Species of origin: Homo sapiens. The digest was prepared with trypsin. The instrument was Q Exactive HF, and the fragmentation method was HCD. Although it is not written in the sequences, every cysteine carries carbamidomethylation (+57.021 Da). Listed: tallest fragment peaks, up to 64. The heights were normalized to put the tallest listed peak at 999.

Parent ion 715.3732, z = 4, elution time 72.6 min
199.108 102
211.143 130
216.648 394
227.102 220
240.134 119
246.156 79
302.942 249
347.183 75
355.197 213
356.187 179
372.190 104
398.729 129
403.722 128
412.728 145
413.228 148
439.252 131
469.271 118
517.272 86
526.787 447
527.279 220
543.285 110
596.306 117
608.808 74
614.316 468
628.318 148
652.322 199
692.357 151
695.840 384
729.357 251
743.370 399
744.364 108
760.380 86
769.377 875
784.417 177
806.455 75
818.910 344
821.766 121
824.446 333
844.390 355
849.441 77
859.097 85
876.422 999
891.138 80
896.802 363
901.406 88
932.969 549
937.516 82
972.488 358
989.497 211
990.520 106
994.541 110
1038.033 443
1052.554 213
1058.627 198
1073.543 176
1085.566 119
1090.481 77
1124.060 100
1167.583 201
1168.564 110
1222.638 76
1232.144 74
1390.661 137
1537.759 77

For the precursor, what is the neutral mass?
Taking the proton mass 1.00728 off the m/z and then multiplying by 4 gives 2857.464 Da.

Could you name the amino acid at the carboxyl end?
Arginine, written R.

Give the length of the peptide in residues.
26 amino acid residues.

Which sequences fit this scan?
AVPEKSTAPLLDVFSSMLKDTTSQHR
Conf.: 99%

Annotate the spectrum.
199.108 = int. PE-CO, 211.143 = int. PL, 227.102 = int. PE, 355.197 = int. PEK, 356.187 = y6-H2O++, 439.252 = int. PLLD, 527.279 = y4+, 543.285 = y9++, 608.808 = y10++, 614.316 = int. PEKSTA, 628.318 = y5+, 652.322 = y11++, 692.357 = y18+++, 695.840 = y12++, 729.357 = y6+, 760.380 = y13-H2O++, 769.377 = y13++, 784.417 = b8+, 818.910 = y14++, 844.390 = y7+, 876.422 = y15++, 896.802 = y24+++, 932.969 = y16++, 972.488 = y8+, 989.497 = y17++, 994.541 = b10+, 1038.033 = y18++, 1073.543 = y19++, 1085.566 = y9+, 1124.060 = y20++, 1167.583 = y21++, 1222.638 = y22-H2O++, 1390.661 = y12+, 1537.759 = y13+

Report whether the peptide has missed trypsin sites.
Cleavage was missed after K5 and K19, for a total of 2.

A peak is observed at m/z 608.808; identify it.
m/z 608.808 corresponds to y10++, i.e. the last 10 residues (MLKDTTSQHR), charge 2+.

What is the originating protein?
Death-inducer obliterator 1 (DIDO1, Q9BTC0), residues 820 to 845.

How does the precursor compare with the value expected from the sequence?
The error is -0.2 ppm, given a calculated m/z of 715.3734.